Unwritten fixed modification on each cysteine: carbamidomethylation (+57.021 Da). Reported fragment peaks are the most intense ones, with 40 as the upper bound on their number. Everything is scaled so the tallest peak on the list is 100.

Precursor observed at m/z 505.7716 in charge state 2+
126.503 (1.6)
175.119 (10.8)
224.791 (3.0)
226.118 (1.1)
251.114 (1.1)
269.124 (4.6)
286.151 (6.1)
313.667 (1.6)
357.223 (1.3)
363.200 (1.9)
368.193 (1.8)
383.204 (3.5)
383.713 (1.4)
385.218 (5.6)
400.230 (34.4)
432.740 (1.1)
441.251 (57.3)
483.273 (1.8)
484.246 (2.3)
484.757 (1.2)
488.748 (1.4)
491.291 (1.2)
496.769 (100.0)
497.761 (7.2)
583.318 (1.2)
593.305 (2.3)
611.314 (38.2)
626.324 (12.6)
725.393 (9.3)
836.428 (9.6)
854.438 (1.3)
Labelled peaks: 175.119 = y(1); 400.230 = y(3); 626.324 = y(5); 313.667 = y(5) 2+; 725.393 = y(6); 363.200 = y(6) 2+; 441.251 = y(7) 2+; 286.151 = b(2); 385.218 = b(3); 611.314 = b(5); 836.428 = b(7); 383.204 = y(3)-NH3; 432.740 = y(7)-NH3 2+; 269.124 = b(2)-NH3; 368.193 = b(3)-NH3; 593.305 = b(5)-H2O; 357.223 = a(3); 583.318 = a(5); 496.769 = parent-H2O 2+; 226.118 = int(PQ)
Top hit: ERVPEPQR (0.98)
Mods: none; Elemental formula: C42H71N15O14; Precursor error: -1.8 ppm; Share of listed intensity explained: 93%; Cleavages seen: 5 of 7; Observed mass: 1009.529 Da; Residues the ladder does not order: P4-E5, P6-Q7

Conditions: Sample details: run type: standard. Fragmentation was carried out by HCD. The peptides are synthetic standards.